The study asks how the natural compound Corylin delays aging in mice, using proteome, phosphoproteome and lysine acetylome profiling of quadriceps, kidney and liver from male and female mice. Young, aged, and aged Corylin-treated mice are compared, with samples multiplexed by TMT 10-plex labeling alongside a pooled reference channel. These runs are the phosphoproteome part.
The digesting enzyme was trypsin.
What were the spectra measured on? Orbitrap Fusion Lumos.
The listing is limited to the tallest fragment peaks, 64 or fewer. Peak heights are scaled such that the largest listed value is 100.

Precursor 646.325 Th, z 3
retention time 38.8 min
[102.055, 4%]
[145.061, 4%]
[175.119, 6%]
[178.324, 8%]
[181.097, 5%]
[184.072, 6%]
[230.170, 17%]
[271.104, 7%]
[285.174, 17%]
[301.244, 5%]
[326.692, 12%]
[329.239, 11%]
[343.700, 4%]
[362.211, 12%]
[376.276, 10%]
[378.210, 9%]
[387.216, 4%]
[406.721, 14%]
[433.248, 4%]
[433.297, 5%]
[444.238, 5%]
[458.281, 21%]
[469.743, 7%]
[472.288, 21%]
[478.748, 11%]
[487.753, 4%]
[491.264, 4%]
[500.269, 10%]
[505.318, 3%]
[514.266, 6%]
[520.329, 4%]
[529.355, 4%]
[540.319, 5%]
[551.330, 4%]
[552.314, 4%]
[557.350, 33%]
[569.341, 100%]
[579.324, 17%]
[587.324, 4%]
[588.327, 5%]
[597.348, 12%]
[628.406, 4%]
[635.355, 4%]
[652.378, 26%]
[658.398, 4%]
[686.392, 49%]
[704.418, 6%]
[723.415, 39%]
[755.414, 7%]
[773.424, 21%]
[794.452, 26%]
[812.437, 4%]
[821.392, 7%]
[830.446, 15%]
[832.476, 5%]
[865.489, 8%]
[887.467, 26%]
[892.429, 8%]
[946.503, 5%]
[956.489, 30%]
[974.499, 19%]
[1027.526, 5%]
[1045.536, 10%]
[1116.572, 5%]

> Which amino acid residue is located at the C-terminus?
R, that is, arginine.

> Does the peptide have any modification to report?
Yes (a TMT 6/10/11-plex tag on the N-terminus and phosphorylation on T12).

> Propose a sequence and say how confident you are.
{"[TMT6plex]-VEVESGGSAAAT[Phospho]PPLSR": "99%"}

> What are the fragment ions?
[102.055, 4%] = Imm-E
[145.061, 4%] = int SG
[175.119, 6%] = y1
[178.324, 8%] = none
[181.097, 5%] = none
[184.072, 6%] = none
[230.170, 17%] = cleaved tag
[271.104, 7%] = none
[285.174, 17%] = y5++
[301.244, 5%] = a1
[326.692, 12%] = y6-H3PO4++
[329.239, 11%] = b1
[343.700, 4%] = none
[362.211, 12%] = y7-H3PO4++
[376.276, 10%] = none
[378.210, 9%] = none
[387.216, 4%] = none
[406.721, 14%] = none
[433.248, 4%] = y9-H3PO4++
[433.297, 5%] = none
[444.238, 5%] = none
[458.281, 21%] = b2
[469.743, 7%] = none
[472.288, 21%] = y4
[478.748, 11%] = none
[487.753, 4%] = none
[491.264, 4%] = none
[500.269, 10%] = none
[505.318, 3%] = none
[514.266, 6%] = none
[520.329, 4%] = none
[529.355, 4%] = a3
[540.319, 5%] = none
[551.330, 4%] = y5-H2O
[552.314, 4%] = y5-NH3
[557.350, 33%] = b3
[569.341, 100%] = y5
[579.324, 17%] = none
[587.324, 4%] = none
[588.327, 5%] = none
[597.348, 12%] = none
[628.406, 4%] = none
[635.355, 4%] = none
[652.378, 26%] = y6-H3PO4
[658.398, 4%] = a4
[686.392, 49%] = b4
[704.418, 6%] = none
[723.415, 39%] = y7-H3PO4
[755.414, 7%] = b5-H2O
[773.424, 21%] = b5
[794.452, 26%] = y8-H3PO4
[812.437, 4%] = b6-H2O
[821.392, 7%] = y7
[830.446, 15%] = b6
[832.476, 5%] = none
[865.489, 8%] = y9-H3PO4
[887.467, 26%] = b7
[892.429, 8%] = y8
[946.503, 5%] = a8
[956.489, 30%] = b8-H2O
[974.499, 19%] = b8
[1027.526, 5%] = b9-H2O
[1045.536, 10%] = b9
[1116.572, 5%] = b10

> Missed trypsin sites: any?
Missed sites: 0.

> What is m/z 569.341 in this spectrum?
Identity of m/z 569.341: y5 - the last 5 residues (PPLSR), charge 1+.

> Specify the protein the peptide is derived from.
TSC22 domain family protein 4 (Tsc22d4, Q9EQN3), residues 212 to 228.

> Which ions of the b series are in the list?
b1, b2, b3, b4, b5, b6, b7, b8, b9 and b10.